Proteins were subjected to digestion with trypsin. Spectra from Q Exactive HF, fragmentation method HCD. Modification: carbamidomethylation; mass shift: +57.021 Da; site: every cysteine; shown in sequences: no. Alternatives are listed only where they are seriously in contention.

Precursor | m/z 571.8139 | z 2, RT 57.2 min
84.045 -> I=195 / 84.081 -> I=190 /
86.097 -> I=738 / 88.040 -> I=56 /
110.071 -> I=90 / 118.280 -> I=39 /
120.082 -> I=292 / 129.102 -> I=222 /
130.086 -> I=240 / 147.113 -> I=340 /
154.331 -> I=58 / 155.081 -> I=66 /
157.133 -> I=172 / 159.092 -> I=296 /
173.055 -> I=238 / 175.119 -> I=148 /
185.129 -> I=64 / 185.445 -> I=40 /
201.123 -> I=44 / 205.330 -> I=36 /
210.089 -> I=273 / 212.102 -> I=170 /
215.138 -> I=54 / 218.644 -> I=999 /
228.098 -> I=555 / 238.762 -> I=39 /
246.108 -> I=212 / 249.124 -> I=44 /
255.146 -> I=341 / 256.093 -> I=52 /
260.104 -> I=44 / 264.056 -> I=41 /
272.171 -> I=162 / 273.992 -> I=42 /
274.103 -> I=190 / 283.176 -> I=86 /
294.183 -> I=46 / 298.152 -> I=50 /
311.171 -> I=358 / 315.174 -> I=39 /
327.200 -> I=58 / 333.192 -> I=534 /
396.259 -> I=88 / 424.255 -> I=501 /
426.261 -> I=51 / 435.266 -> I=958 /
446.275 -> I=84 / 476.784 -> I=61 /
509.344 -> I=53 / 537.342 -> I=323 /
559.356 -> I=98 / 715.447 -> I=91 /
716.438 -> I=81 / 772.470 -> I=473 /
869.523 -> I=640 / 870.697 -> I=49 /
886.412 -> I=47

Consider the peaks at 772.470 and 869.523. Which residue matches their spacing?
It works out to 97.053, which fits proline (P) (residue mass 97.053).

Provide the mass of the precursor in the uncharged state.
Mass (neutral) 1141.613 Da, computed as (m/z − 1.00728) × 2.

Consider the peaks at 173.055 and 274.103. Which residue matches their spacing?
The two peaks differ by 101.048; this matches threonine (T), residue mass 101.048.

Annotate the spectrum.
147.11 = y1 +K, 333.19 = y2 +W, 446.28 = y3 +I, 559.36 = y4 +L, 715.45 = y6 +GV, 772.47 = y7 +G, 869.52 = y8 +P, 435.27 = y8 2+, 173.06 = b2 +DG, 274.10 = b3 +T, 129.10 = y1-H2O, 130.09 = y1-NH3, 476.78 = y9-H2O 2+, 256.09 = b3-H2O, 88.04 = a1, 246.11 = a3, 155.08 = int PG, 212.10 = int PGG, 311.17 = int PGGV, 327.20 = int GGVL, 424.26 = int PGGVL, 537.34 = int PGGVLI, 84.08 = imm. K-NH3, 86.10 = imm. L/I, 159.09 = imm. W

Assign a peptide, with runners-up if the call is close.
* DGTPGGVLIWK, 0.99

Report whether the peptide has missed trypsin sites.
No.